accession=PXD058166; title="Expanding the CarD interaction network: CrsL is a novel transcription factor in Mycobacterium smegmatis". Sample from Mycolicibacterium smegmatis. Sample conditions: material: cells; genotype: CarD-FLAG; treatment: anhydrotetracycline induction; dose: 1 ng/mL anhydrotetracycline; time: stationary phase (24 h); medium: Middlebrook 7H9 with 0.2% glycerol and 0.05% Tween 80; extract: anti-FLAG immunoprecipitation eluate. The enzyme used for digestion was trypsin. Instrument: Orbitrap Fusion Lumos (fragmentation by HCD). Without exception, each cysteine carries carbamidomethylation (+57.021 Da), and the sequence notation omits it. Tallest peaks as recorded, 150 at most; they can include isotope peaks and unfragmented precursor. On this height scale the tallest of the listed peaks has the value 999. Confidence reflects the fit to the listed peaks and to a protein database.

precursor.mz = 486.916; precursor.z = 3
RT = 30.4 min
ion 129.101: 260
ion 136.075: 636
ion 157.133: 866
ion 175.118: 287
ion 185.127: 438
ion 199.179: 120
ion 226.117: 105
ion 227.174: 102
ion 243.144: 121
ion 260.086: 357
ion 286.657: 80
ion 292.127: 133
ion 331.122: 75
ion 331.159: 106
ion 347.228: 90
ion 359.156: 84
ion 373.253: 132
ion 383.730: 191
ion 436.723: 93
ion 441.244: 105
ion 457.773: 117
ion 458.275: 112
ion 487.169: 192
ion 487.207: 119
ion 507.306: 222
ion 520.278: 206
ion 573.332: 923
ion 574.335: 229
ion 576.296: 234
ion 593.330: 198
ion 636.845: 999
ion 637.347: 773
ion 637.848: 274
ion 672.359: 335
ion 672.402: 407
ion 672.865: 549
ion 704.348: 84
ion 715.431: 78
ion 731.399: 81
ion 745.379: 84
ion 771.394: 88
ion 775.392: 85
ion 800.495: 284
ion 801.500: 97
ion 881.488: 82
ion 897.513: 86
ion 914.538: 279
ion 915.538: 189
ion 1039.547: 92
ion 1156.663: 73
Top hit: GAYQSADVHELLR
ID confidence: 90%
Alternatives: none
Formula: C63H99N19O21; Theoretical neutral mass: 1457.7263 Da; Source protein: histidine kinase (MSMEG_1515, A0QSK9)
Peak assignments: 175.118 is y(1); 383.730 is y(6) 2+; 881.488 is y(7); 441.244 is y(7) 2+; 1039.547 is y(9); 520.278 is y(9) 2+; 292.127 is b(3); 136.075 is imm Y
Likely interfering peptide: LASGDVNKVAEVVR (3+), giving 185.127 is b(2); 373.253 is y(3); 573.332 is y(5); 672.402 is y(6); 800.495 is y(7); 914.538 is y(8)